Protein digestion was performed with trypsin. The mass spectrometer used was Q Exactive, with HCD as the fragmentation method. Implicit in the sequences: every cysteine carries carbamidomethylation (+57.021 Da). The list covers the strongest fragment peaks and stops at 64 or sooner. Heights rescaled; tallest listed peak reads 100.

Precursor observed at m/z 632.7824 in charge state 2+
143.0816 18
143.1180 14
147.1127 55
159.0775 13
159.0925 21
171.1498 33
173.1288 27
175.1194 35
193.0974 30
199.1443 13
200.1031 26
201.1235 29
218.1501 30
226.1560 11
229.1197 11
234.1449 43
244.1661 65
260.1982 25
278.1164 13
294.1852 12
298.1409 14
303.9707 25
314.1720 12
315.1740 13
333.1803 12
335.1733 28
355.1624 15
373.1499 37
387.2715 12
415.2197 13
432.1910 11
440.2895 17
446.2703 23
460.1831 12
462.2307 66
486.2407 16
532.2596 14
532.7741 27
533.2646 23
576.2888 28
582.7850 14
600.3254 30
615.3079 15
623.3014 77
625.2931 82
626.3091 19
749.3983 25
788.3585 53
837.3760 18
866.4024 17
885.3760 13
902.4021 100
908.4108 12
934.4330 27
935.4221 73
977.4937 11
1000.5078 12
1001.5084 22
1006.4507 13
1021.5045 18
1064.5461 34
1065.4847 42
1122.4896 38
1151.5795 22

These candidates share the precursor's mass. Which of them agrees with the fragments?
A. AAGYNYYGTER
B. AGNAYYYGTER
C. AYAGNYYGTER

Choice A, AAGYNYYGTER. Matching b and y ions: 8 for A, 4 for B and 5 for C.

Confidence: confident
Peak labels: b2 = 143.0816; y1 = 175.1194; b3 = 200.1031; b5-17 = 460.1831; y4 = 462.2307; y5 = 625.2931; y6 = 788.3585; y7-17 = 885.3760; y7 = 902.4021; y9 = 1122.4896